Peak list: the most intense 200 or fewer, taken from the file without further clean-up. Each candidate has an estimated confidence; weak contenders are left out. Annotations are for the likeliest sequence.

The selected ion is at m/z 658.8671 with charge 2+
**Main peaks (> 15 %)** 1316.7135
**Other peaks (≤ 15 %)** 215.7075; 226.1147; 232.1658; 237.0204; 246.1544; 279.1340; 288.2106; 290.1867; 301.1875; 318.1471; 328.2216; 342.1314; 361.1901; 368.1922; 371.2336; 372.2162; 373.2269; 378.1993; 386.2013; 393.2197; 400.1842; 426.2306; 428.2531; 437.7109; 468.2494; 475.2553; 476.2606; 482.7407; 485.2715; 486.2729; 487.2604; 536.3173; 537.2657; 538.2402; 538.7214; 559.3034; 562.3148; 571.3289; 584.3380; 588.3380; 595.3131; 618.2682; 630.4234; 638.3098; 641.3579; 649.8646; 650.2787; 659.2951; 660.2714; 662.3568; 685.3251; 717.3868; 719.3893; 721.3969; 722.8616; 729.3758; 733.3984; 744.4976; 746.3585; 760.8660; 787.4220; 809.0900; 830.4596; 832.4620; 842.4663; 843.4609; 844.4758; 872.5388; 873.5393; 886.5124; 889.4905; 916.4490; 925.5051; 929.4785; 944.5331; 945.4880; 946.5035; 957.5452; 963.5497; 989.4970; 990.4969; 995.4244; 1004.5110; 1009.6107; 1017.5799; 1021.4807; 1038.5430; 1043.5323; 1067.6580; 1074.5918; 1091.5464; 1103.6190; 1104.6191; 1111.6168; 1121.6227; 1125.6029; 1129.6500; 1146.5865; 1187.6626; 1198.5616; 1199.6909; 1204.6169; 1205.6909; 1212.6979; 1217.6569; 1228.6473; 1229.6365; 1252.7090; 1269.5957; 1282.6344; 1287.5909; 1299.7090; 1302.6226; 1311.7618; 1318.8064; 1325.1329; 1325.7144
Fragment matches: 662.3568 y5, 733.3984 y6 +A, 832.4620 y7 +V, 889.4905 y8 +G, 1103.6190 y9 +K(+86.04), 1217.6569 y10 +N, 428.2531 b3 +VNK(+86.04), 485.2715 b4 +G, 584.3380 b5 +V, 843.4609 b8 +ATS, 468.2494 b4-NH3, 1125.6029 b10-NH3, 649.8646 prec-H2O^2, 1104.6191 y9+i
Top hit: VNK(+86.04)GVATSWLR
Estimated confidence: fairly confident, 90%
Modifications: hydroxyisobutyrylation on K3
Matched intensity: 15%
Cleavages seen: 7 of 10
Source protein: NADPH--cytochrome P450 reductase (Por, P37040)
Position in protein: 485-495
Species: Mus musculus
Neutral mass: 1315.720 Da
Stretches of unproven order: T7-S8, W9-R11

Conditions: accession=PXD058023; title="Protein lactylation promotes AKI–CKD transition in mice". Sample organism: Mus musculus. Recorded for this sample: material: kidney. Enzyme: trypsin. Data were collected on timsTOF Pro. Fragments with a clear isotope pattern were recalculated as singly charged ions.